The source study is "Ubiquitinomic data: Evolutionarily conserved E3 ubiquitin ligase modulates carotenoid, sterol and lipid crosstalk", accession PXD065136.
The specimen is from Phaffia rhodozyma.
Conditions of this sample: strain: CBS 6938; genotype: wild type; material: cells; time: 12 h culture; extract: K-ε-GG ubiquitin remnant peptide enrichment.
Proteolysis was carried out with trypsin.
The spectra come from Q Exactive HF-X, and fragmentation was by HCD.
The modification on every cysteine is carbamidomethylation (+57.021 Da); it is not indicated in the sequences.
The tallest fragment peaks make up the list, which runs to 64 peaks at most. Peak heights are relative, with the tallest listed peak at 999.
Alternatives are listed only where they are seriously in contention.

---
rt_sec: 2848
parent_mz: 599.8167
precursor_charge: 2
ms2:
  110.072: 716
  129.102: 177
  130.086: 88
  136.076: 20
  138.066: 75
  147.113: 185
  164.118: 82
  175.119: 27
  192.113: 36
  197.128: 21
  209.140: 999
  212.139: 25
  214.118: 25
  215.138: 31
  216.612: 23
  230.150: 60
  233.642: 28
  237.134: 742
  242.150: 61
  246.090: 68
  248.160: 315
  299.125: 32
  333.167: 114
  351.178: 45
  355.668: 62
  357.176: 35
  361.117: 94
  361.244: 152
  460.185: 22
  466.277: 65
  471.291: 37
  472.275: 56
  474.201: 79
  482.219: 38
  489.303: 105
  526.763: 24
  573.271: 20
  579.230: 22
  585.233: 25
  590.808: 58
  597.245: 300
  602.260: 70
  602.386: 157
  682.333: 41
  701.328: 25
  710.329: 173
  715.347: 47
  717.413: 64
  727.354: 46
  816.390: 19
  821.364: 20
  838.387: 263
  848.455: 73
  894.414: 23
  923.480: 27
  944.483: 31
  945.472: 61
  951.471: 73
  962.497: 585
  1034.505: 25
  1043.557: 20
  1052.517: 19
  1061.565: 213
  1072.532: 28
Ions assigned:
- 147.11: y1 +K
- 248.16: y2 +T
- 361.24: y3 +L
- 489.30: y4 +Q
- 602.39: y5 +I
- 717.41: y6 +D
- 848.46: y7 +M
- 962.50: y8 +N
- 1061.57: y9 +V
- 237.13: b2 +HV
- 351.18: b3 +N
- 482.22: b4 +M
- 597.25: b5 +D
- 299.13: b5++
- 710.33: b6 +I
- 355.67: b6++
- 838.39: b7 +Q
- 951.47: b8 +L
- 1052.52: b9 +T
- 526.76: b9++
- 129.10: y1-H2O
- 130.09: y1-NH3
- 230.15: y2-H2O
- 471.29: y4-H2O
- 472.28: y4-NH3
- 944.48: y8-H2O
- 945.47: y8-NH3
- 1043.56: y9-H2O
- 333.17: b3-H2O
- 579.23: b5-H2O
- 821.36: b7-NH3
- 1034.51: b9-H2O
- 209.14: a2
- 682.33: a6
- 923.48: a8
- 590.81: precursor-H2O++
- 197.13: internal LT-H2O
- 214.12: internal VN
- 215.14: internal LT
- 242.15: internal IQ
- 246.09: internal NM
- 357.18: internal DIQ
- 361.12: internal NMD
- 460.19: internal VNMD
- 474.20: internal NMDI
- 110.07: Imm-H
Candidate: HVNMDIQLTK [99%]
Mods: none; Molecular formula: C51H87N15O16S; Monoisotopic mass: 1197.6176 Da; Precursor mass error: +1.0 ppm; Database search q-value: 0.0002; Source protein: Alpha-1,3-glucosyltransferase (A0A0F7SYB2); Residues: 658-667; Species: Phaffia rhodozyma